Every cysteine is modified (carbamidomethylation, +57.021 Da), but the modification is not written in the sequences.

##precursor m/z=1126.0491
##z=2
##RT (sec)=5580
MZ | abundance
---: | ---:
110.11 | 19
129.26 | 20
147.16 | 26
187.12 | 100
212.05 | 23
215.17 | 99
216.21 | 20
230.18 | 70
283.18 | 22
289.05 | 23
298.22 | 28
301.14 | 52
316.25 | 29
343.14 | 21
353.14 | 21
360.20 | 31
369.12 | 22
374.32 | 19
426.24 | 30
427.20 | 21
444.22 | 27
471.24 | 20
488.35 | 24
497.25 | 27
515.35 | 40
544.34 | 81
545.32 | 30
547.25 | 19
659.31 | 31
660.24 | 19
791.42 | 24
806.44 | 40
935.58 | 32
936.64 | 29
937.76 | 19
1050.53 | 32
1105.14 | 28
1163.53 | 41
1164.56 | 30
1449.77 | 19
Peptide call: TITQACQN[Deamidated]GILDEFDGNLLK (90%); or TITQACQ[Deamidated]NGILDEFDGNLLK (10%)
The doubt is over which residue is modified.
PTMs: deamidation on N8
Error: -0.1 ppm
Observed mass: 2250.084 Da
Peak annotations (first sequence):
| m/z | ion |
|---|---|
| 147.16 | y(1) |
| 544.34 | y(5) |
| 659.31 | y(6) |
| 806.44 | y(7) |
| 935.58 | y(8) |
| 1050.53 | y(9) |
| 1163.53 | y(10) |
| 215.17 | b(2) |
| 316.25 | b(3) |
| 444.22 | b(4) |
| 515.35 | b(5) |
| 298.22 | b(3)-H2O |
| 426.24 | b(4)-H2O |
| 497.25 | b(5)-H2O |
| 187.12 | a(2) |
| 545.32 | y(5) isotope |
| 1164.56 | y(10) isotope |

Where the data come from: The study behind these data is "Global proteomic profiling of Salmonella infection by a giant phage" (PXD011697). Sample conditions: organism: Salmonella enterica serovar Typhimurium; material: cells; medium: M9CA medium with glucose. The enzyme used for digestion was trypsin. The peptides were measured on Orbitrap Fusion Lumos. Expect fragment mass errors of up to 0.5 m/z.